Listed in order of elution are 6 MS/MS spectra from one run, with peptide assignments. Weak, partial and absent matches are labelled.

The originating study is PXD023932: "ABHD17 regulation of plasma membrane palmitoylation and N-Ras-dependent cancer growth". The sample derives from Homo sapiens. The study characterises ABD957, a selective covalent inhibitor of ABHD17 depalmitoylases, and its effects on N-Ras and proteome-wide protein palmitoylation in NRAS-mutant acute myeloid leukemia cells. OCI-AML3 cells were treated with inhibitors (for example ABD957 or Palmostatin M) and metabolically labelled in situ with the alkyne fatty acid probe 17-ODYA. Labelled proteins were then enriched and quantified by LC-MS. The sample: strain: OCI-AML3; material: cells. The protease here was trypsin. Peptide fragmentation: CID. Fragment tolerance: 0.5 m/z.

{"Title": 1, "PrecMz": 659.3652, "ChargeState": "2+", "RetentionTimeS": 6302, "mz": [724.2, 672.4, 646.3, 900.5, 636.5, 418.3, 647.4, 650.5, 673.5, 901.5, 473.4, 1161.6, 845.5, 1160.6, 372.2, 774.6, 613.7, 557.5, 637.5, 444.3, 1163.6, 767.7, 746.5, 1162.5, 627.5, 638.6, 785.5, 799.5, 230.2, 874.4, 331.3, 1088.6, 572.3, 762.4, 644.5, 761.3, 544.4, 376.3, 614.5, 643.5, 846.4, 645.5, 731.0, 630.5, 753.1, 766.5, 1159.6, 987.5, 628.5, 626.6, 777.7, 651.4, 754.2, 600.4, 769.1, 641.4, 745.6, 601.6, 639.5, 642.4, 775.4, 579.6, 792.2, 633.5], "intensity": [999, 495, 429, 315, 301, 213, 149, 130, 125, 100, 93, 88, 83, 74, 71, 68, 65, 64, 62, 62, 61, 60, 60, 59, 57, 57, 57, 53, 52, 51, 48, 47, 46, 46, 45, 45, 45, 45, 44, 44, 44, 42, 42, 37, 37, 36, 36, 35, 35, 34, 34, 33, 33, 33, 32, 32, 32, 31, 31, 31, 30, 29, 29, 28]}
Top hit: (tmt)-TLLDIDNT(fo)R
Confidence: probable, 85%
Ion assignments: y(3) (418.3) | y(5) (646.3) | y(6) (761.3) | y(7) (874.4) | y(8) (987.5) | b(1) (331.3) | b(2) (444.3) | b(3) (557.5) | b(4) (672.4) | b(5) (785.5) | b(6) (900.5) | a(4) (644.5) | parent-H2O 2+ (650.5) | y(5) iso1 (647.4) | b(4) iso1 (673.5) | b(6) iso1 (901.5)

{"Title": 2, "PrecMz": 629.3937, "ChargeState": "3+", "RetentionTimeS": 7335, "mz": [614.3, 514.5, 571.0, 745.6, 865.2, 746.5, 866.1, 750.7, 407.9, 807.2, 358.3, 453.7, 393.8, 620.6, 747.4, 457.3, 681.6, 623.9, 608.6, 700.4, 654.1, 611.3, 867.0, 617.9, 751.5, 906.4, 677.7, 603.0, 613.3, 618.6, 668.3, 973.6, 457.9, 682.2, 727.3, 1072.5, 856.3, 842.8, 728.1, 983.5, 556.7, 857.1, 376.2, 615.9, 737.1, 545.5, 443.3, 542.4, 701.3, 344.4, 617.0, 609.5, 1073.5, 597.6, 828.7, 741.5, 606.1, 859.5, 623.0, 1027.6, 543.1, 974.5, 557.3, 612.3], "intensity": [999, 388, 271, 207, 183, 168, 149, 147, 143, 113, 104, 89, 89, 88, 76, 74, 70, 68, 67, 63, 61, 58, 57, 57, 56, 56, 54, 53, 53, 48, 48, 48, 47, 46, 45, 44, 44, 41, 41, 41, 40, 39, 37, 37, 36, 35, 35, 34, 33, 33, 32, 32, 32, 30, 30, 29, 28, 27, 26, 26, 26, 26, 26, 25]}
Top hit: (tmt)-K(tmt)QVVNIPS(fo)FIVR
Confidence: probable, 85%
Ion assignments: y(7) (859.5) | y(8) (973.6) | y(9) (1072.5) | b(2) 2+ (358.3) | b(3) 2+ (407.9) | b(5) (1027.6) | b(5) 2+ (514.5) | b(6) 2+ (571.0) | b(9) 2+ (750.7) | b(10) 2+ (807.2) | y(8) iso1 (974.5) | y(9) iso1 (1073.5)

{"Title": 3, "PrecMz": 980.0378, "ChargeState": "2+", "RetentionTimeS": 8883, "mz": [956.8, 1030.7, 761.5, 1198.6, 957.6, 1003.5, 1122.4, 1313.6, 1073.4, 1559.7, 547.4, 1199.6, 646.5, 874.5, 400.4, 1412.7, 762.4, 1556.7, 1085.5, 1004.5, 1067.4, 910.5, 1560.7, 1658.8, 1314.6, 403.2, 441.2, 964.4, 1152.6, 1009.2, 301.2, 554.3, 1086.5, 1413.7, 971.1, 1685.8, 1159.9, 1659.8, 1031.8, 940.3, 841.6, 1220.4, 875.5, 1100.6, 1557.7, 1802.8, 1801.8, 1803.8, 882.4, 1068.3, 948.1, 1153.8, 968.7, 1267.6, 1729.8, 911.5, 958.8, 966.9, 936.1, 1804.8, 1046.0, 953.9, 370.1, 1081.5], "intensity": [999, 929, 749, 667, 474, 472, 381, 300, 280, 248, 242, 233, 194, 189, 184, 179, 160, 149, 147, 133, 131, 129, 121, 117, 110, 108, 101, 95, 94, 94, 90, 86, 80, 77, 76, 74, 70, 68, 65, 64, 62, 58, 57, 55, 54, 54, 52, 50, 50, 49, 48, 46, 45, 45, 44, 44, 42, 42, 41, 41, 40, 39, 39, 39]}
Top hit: (tmt)-AVFVDLEPT(fo)VIDEVR
Confidence: favoured, 75%
Ion assignments: y(3) (403.2) | y(8) (956.8) | y(9) (1085.5) | y(10) (1198.6) | y(11) (1313.6) | y(12) (1412.7) | y(13) (1559.7) | y(14) (1658.8) | b(1) (301.2) | b(2) (400.4) | b(3) (547.4) | b(4) (646.5) | b(5) (761.5) | b(6) (874.5) | b(7) (1003.5) | b(8) (1100.6) | b(12) (1556.7) | b(13) (1685.8) | y(7)-H2O (841.6) | y(9)-H2O (1067.4) | parent-H2O 2+ (971.1) | b(5) iso1 (762.4) | b(6) iso1 (875.5) | b(7) iso1 (1004.5) | y(9)-H2O iso1 (1068.3) | y(9) iso1 (1086.5) | y(10) iso1 (1199.6) | y(11) iso1 (1314.6) | y(12) iso1 (1413.7) | b(12) iso1 (1557.7) | y(13) iso1 (1560.7) | y(14) iso1 (1659.8)

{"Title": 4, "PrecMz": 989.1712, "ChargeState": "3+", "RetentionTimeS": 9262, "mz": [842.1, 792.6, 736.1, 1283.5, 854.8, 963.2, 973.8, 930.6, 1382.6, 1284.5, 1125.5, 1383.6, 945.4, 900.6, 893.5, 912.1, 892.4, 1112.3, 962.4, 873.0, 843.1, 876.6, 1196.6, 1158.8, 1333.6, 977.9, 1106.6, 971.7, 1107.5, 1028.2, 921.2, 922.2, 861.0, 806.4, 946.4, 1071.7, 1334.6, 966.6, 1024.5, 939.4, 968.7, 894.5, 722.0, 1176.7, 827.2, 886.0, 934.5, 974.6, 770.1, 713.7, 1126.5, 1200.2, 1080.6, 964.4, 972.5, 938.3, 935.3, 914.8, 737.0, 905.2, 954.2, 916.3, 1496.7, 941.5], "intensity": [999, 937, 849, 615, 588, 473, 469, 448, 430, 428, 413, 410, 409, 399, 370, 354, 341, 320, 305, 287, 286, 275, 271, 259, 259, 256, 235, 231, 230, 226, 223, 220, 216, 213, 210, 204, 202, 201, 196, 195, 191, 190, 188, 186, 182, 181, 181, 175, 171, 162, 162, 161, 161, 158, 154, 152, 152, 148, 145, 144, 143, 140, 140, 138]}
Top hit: (tmt)-LTTPT(fo)YGDLNHLVSATMSGVTTC(cam)LR
Confidence: outside chance, 30%
Not ruled out: (tmt)-LTT(fo)PTYGDLNHLVSATMSGVTTC(cam)LR, outside chance, 30%; (tmt)-LT(fo)TPTYGDLNHLVSATMSGVTTC(cam)LR, outside chance, 30%
Localization is not certain.
Ion assignments, taking the likeliest candidate: y(7) (806.4) | y(8) (893.5) | y(9) (1024.5) | y(10) (1125.5) | y(11) (1196.6) | y(12) (1283.5) | y(13) (1382.6) | y(17) 2+ (930.6) | b(6) (934.5) | b(8) (1106.6) | b(10) (1333.6) | b(11) 2+ (736.1) | b(12) 2+ (792.6) | b(13) 2+ (842.1) | b(15) 2+ (921.2) | b(16) 2+ (971.7) | b(18) 2+ (1080.6) | b(20) 2+ (1158.8) | b(15)-H2O 2+ (912.1) | b(21)-H2O 2+ (1200.2) | y(8) iso1 (894.5) | y(10) iso1 (1126.5) | y(12) iso1 (1284.5) | b(10) iso1 (1334.6) | y(13) iso1 (1383.6)

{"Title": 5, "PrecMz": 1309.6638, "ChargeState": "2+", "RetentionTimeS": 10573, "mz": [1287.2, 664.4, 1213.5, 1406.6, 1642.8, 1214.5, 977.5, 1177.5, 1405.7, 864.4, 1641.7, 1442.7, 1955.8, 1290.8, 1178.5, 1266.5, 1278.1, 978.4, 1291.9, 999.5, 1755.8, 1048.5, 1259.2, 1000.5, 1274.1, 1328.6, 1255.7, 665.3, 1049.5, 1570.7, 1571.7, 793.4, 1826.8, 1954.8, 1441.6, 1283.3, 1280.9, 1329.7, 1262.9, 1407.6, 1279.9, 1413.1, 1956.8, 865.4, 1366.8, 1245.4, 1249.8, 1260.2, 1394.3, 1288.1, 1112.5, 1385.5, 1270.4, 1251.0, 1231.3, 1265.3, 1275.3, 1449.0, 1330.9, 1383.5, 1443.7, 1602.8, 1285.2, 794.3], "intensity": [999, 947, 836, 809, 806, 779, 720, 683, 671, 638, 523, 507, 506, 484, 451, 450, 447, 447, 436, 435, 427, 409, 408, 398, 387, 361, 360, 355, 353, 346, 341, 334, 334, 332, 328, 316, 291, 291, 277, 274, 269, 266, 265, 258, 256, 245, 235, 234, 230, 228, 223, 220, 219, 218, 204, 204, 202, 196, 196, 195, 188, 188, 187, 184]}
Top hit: (tmt)-TAFDEAIAELDTLSEES(fo)YK(tmt)
Confidence: uncertain, 45%
Not ruled out: (tmt)-TAFDEAIAELDTLS(fo)EESYK(tmt), uncertain, 40%
Localization is not certain.
Ion assignments, taking the likeliest candidate: y(6) (999.5) | y(7) (1112.5) | y(8) (1213.5) | y(9) (1328.6) | y(10) (1441.6) | y(11) (1570.7) | y(12) (1641.7) | y(15) (1954.8) | b(4) (664.4) | b(5) (793.4) | b(6) (864.4) | b(7) (977.5) | b(8) (1048.5) | b(9) (1177.5) | b(10) (1290.8) | b(11) (1405.7) | b(4) iso1 (665.3) | b(5) iso1 (794.3) | b(6) iso1 (865.4) | b(7) iso1 (978.4) | b(9) iso1 (1178.5) | y(8) iso1 (1214.5) | b(10) iso1 (1291.9) | y(9) iso1 (1329.7) | y(11) iso1 (1571.7)

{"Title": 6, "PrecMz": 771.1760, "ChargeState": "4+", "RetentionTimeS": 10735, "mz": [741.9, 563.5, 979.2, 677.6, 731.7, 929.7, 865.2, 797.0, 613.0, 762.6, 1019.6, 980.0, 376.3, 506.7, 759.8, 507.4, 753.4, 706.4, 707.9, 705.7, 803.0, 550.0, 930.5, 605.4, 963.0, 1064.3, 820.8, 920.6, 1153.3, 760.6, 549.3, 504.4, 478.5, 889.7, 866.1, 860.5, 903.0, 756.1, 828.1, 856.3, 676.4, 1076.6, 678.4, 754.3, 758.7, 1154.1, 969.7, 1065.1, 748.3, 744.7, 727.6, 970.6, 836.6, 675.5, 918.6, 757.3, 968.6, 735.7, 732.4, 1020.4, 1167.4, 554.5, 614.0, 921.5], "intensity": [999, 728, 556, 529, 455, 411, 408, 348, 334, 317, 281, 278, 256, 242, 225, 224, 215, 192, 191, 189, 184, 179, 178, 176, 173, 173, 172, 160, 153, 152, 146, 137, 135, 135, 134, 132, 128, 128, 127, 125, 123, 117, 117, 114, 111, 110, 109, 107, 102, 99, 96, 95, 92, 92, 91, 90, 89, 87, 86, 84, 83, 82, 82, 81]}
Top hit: (tmt)-VIHDNFGIVEGLMTT(fo)VHAITATQK(tmt)
Confidence: uncertain, 40%
Not ruled out: (tmt)-VIHDNFGIVEGLMT(fo)TVHAITATQK(tmt), uncertain, 40%
Localization is not certain.
Ion assignments, taking the likeliest candidate: y(1) (376.3) | y(2) (504.4) | y(3) (605.4) | y(4) (676.4) | y(8) 2+ (550.0) | y(13) 2+ (836.6) | y(14) 2+ (865.2) | y(15) 2+ (929.7) | y(16) 2+ (979.2) | y(18) 2+ (1064.3) | y(20) 3+ (797.0) | b(6) 2+ (478.5) | b(8) 2+ (563.5) | b(9) 2+ (613.0) | b(10) 2+ (677.6) | b(12) 2+ (762.6) | b(18) 3+ (731.7) | b(19) 2+ (1153.3)